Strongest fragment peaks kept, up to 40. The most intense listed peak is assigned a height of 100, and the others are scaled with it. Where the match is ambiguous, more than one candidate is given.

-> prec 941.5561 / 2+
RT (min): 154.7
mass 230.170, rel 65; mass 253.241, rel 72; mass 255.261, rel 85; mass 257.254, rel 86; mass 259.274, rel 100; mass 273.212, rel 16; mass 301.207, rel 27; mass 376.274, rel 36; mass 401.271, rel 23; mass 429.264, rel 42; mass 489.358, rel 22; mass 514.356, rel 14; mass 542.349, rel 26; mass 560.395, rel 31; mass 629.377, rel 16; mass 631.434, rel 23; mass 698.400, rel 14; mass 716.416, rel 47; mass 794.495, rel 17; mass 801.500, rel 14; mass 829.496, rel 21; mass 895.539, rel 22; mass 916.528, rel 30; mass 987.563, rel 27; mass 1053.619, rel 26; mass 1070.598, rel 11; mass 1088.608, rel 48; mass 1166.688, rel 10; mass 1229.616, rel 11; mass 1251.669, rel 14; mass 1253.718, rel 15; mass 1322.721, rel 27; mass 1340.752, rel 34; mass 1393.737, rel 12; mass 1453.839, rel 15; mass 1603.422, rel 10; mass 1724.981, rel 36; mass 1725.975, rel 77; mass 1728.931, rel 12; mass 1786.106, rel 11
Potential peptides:
1) [TMT6plex]-AQLSSLSATYAALK[TMT6plex], probability 99%
Molecular formula: C79[13C]8H146N18[15N]2O25 | Theoretical neutral mass: 1881.0977 Da | Explained intensity: 60% | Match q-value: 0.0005 | Order not shown by the fragments: none
Ions assigned: whole tag at 230.17, b9 at 1088.61, b5 at 716.42, b2 at 429.26, y1 at 376.27, y11 at 1340.75, y3 at 560.40, b7 at 916.53, b8 at 987.56, b11 at 1322.72, b1 at 301.21, b3 at 542.35, y8 at 1053.62, a2 at 401.27, y4 at 631.43, y6 at 895.54, y2 at 489.36, b6 at 829.50, y5 at 794.50, b4 at 629.38, a1 at 273.21, y10 at 1253.72, y12 at 1453.84, b5-H2O at 698.40, a3 at 514.36, b10 at 1251.67, a6 at 801.50, b12 at 1393.74, b9-H2O at 1070.60, y9 at 1166.69

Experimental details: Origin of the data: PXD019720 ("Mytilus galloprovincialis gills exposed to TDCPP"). Organism of origin: Mytilus galloprovincialis. Experimental condition: run type: fraction series; material: gills; mixed conditions: control, solvent control (acetone) and TDCPP 10 µg/L at 7 and 28 days; extract: high pH reversed-phase peptide fraction; fraction: fraction 8. Enzyme: trypsin. The instrument was LTQ Orbitrap Elite.